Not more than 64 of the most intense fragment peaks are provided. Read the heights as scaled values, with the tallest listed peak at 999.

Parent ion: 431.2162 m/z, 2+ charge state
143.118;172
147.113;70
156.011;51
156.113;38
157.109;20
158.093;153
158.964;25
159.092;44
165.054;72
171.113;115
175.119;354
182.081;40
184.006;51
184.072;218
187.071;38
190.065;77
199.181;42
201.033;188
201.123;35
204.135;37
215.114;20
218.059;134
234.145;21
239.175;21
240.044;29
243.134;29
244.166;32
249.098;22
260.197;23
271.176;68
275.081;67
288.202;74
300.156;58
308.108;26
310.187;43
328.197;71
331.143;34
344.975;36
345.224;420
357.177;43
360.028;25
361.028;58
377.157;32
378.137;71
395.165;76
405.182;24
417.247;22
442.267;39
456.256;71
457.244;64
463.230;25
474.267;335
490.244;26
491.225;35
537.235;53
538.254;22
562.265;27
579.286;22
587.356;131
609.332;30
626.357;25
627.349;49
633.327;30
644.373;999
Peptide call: GC(cam)GLEGLR
Probability: 99%
Modified residues: carbamidomethylation on C2 | Calculated mass: 860.4174 Da | Precursor mass error: +0.5 ppm | Intensity explained: 67% | Bonds covered: 6 of 7 | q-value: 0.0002 | Source protein: 2-methylcitrate dehydratase, mitochondrial (MMYC01_202071, A0A175WBA4) | Residues: 108-115 | Protein's organism: Madurella mycetomatis | Measured neutral mass: 860.418 Da | Specificity: one end was not made by the enzyme
Matched peaks:
143.118;172 "internal GL-CO"
147.113;70 "?"
156.011;51 "?"
156.113;38 "?"
157.109;20 "y1-H2O"
158.093;153 "y1-NH3"
158.964;25 "?"
159.092;44 "?"
165.054;72 "?"
171.113;115 "internal GL"
175.119;354 "y1"
182.081;40 "?"
184.006;51 "?"
184.072;218 "?"
187.071;38 "internal EG"
190.065;77 "a2"
199.181;42 "?"
201.033;188 "?"
201.123;35 "?"
204.135;37 "?"
215.114;20 "?"
218.059;134 "b2"
234.145;21 "?"
239.175;21 "?"
240.044;29 "?"
243.134;29 "internal LE"
244.166;32 "?"
249.098;22 "?"
260.197;23 "?"
271.176;68 "y2-NH3"
275.081;67 "b3"
288.202;74 "y2"
300.156;58 "internal GLE"
308.108;26 "?"
310.187;43 "?"
328.197;71 "y3-NH3"
331.143;34 "internal C(cam)GL"
344.975;36 "?"
345.224;420 "y3"
357.177;43 "internal GLEG"
360.028;25 "?"
361.028;58 "?"
377.157;32 "?"
378.137;71 "?"
395.165;76 "?"
405.182;24 "?"
417.247;22 "?"
442.267;39 "?"
456.256;71 "y4-H2O"
457.244;64 "y4-NH3"
463.230;25 "?"
474.267;335 "y4"
490.244;26 "?"
491.225;35 "?"
537.235;53 "?"
538.254;22 "?"
562.265;27 "?"
579.286;22 "?"
587.356;131 "y5"
609.332;30 "?"
626.357;25 "y6-H2O"
627.349;49 "y6-NH3"
633.327;30 "?"
644.373;999 "y6"

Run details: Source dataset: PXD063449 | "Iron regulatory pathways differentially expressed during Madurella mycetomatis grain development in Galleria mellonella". Origin (species): Madurella mycetomatis. Sample details: strain: MM55; material: mycelia; treatment: iron limitation; time: 7 days; medium: iron-deplete yeast nitrogen base with glucose and glutamine, pH 6.5; extract: SDS lysate, FASP tryptic digest. The protease here was trypsin. Which instrument and fragmentation? Q Exactive and HCD.